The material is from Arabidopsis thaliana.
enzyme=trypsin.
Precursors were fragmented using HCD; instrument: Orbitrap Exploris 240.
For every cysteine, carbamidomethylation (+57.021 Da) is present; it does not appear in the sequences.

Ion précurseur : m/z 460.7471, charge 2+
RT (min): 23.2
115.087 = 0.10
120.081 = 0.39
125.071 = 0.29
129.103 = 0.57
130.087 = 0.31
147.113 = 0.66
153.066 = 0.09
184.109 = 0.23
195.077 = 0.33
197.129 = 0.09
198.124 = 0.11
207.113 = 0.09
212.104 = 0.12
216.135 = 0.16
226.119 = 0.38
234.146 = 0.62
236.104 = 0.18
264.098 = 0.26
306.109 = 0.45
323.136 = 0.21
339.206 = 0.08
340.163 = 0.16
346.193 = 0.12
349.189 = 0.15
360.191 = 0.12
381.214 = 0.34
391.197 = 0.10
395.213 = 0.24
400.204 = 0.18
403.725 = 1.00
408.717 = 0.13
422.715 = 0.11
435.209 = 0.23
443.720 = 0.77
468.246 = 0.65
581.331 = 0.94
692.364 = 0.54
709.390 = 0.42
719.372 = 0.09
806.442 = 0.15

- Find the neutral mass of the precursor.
  Computed: 919.480 Da. Method: (m/z − 1.00728) × 2.

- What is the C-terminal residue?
  Lysine, i.e. K.

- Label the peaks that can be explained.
  147.113: y1 +K
234.146: y2 +S
381.214: y3 +F
468.246: y4 +S
581.331: y5 +L
709.390: y6 +Q
806.442: y7 +P
403.725: y7++
212.104: b2 +NP
340.163: b3 +Q
129.103: y1-H2O
130.087: y1-NH3
216.135: y2-H2O
692.364: y6-NH3
346.193: y6-H2O++
395.213: y7-NH3++
195.077: b2-NH3
323.136: b3-NH3
184.109: a2
198.124: int(PQ-CO)
226.119: int(PQ)
339.206: int(PQL)
120.081: imm. F

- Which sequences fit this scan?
  NPQLSFSK
How sure: confident, 99%

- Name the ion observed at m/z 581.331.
  The ion observed at m/z 581.331 is y5. It represents the last 5 residues (LSFSK), charge 1+.